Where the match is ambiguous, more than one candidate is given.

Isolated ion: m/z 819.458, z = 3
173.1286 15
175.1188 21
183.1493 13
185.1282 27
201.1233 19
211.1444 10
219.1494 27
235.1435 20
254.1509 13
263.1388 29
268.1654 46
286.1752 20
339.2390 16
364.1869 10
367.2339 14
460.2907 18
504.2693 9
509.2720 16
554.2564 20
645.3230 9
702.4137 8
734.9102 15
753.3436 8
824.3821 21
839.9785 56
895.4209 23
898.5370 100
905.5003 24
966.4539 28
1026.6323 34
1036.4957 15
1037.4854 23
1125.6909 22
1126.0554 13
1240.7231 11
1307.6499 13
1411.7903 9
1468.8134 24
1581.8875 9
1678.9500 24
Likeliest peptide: LATVYVMPLGGNDVKPVIEALTR - 99%
Share of listed intensity explained: 73%; Bonds covered: 14 of 22; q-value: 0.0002; Observed mass: 2455.352 Da; Residues whose order the peaks leave open: L1-A2, V4-V6, G11-N12, P16-V17, I18-E19, A20-T22
Fragment assignments:
| m/z | ion |
|---|---|
| 173.1286 | internal TV-28 |
| 175.1188 | y1 |
| 183.1493 | internal PL-28 |
| 185.1282 | b2 |
| 201.1233 | internal TV |
| 211.1444 | internal PL |
| 235.1435 | internal VY-28 |
| 263.1388 | internal VY |
| 268.1654 | b3-18 |
| 286.1752 | b3 |
| 364.1869 | internal TVY |
| 367.2339 | b4-18 |
| 460.2907 | y4 |
| 554.2564 | internal PLGGND |
| 702.4137 | y6 |
| 734.9102 | y14^2 |
| 839.9785 | y16^2 |
| 898.5370 | y8 |
| 905.5003 | y17^2 |
| 1026.6323 | y9 |
| 1125.6909 | y10 |
| 1240.7231 | y11 |
| 1411.7903 | y13 |
| 1468.8134 | y14 |
| 1581.8875 | y15 |
| 1678.9500 | y16 |

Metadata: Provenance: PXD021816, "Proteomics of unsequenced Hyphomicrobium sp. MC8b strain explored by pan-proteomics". The sample was obtained from Hyphomicrobium sp. MC8b. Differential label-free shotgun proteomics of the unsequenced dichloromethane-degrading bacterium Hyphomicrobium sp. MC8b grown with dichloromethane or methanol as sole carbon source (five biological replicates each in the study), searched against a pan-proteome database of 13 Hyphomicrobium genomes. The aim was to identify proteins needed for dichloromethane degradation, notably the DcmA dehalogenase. Conditions of this sample: strain: MC8b; material: cells; medium: mineral minimal medium; time: exponential phase; genome: PRJEB40967. The protein sample was treated with trypsin for digestion. Mass spectrometer: Q Exactive HF.